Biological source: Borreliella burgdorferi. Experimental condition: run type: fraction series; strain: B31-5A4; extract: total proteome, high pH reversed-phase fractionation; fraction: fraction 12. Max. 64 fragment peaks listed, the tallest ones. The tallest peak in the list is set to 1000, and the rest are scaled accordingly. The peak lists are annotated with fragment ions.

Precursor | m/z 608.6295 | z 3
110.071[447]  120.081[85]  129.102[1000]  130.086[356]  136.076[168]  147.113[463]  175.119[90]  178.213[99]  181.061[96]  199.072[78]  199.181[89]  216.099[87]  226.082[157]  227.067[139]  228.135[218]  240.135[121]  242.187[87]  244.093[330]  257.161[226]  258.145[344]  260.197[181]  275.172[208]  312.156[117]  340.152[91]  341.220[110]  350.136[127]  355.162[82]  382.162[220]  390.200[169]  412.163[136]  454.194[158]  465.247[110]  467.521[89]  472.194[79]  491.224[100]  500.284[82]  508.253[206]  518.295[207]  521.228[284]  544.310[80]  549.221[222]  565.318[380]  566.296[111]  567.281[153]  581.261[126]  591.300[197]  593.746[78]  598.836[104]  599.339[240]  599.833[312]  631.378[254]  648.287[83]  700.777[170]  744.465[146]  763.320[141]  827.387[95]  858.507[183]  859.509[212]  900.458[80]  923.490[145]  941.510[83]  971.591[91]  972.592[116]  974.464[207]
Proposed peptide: no reliable match